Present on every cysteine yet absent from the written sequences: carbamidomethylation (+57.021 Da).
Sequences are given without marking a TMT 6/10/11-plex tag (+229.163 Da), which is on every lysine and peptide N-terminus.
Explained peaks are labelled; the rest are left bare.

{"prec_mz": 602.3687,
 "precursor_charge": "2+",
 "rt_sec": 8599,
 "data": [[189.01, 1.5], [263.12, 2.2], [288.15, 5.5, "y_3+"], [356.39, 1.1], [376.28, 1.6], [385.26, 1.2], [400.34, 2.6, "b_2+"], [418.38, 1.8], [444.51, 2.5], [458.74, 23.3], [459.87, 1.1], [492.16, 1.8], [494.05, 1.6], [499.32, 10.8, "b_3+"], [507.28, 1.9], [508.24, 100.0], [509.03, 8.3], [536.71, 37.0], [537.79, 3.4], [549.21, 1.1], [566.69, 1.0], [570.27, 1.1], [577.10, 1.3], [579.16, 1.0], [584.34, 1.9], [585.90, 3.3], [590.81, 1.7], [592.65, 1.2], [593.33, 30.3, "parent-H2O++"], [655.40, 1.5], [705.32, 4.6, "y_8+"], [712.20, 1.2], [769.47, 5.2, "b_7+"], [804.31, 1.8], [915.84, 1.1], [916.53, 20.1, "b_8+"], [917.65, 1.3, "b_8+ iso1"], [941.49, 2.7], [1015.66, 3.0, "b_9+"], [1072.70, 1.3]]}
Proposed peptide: AVVVGGGFVGL, very high
Calculated monoisotopic mass: 1202.7226 Da | Bond coverage: 5 of 10 | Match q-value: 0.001 | Protein match: Coenzyme A disulfide reductase (PAPYR_10563, A0ABQ8U5N0) | Protein positions: 156-166 | Taxon: Paratrimastix pyriformis | Observed mass: 1202.723 Da | Cleavage: one end was not made by the enzyme | Order not shown by the fragments: A1-V2, V4-G7, G10-L11

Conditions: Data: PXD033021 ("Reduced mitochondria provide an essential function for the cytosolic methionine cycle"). Origin (species): Paratrimastix pyriformis. Sample details: material: cells; tmt channels: differential centrifugation subcellular fractions (LOPIT). Cleavage enzyme: trypsin. The peptide ions were fragmented by CID; the mass spectrometer was Orbitrap Fusion. Expect fragment mass errors of up to 0.5 m/z.